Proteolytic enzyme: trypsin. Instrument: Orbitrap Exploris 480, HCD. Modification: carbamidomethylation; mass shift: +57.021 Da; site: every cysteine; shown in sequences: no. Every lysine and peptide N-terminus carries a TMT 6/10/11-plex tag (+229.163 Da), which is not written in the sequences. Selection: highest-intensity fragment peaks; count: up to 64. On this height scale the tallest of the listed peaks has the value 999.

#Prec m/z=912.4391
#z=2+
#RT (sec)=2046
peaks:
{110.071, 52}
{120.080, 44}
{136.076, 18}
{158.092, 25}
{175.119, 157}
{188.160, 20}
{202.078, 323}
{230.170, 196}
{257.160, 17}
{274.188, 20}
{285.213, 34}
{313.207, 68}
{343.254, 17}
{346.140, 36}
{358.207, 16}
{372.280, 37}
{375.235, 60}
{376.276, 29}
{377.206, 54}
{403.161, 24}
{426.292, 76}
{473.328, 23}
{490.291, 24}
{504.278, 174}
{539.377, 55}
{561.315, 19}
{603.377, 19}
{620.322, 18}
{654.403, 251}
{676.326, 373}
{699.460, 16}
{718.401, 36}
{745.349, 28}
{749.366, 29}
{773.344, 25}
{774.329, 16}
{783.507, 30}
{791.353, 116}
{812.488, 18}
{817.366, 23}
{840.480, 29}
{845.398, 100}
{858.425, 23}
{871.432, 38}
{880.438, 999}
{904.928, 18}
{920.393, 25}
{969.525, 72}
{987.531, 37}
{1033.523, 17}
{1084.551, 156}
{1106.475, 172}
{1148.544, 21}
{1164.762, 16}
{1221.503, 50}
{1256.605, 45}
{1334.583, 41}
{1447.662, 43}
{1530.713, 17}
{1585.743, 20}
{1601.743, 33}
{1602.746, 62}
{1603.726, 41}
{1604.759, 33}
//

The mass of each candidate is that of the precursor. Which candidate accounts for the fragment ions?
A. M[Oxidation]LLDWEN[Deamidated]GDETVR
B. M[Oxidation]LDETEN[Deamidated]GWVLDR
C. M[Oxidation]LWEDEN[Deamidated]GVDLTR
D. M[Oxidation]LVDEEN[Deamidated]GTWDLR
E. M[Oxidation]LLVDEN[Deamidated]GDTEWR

Best fit: A
Matches (b and y ions) = 17 for A, 5 for B, 6 for C, 5 for D and 7 for E.

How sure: 99%
Peak assignments: 158.09 = y1-17; 175.12 = y1; 230.17 = intact tag; 257.16 = y2-17; 274.19 = y2; 358.21 = y3-17; 375.24 = y3; 377.21 = b1; 426.29 = b2-64; 490.29 = b2; 504.28 = y4; 539.38 = b3-64; 603.38 = b3; 654.40 = b4-64; 676.33 = y6; 718.40 = b4; 773.34 = y7-18; 774.33 = y7-17; 791.35 = y7; 840.48 = b5-64; 880.44 = p-64^2+; 920.39 = y8; 969.53 = b6-64; 1033.52 = b6; 1084.55 = b7-64; 1106.48 = y9; 1148.54 = b7; 1221.50 = y10; 1256.61 = b9-64; 1334.58 = y11; 1447.66 = y12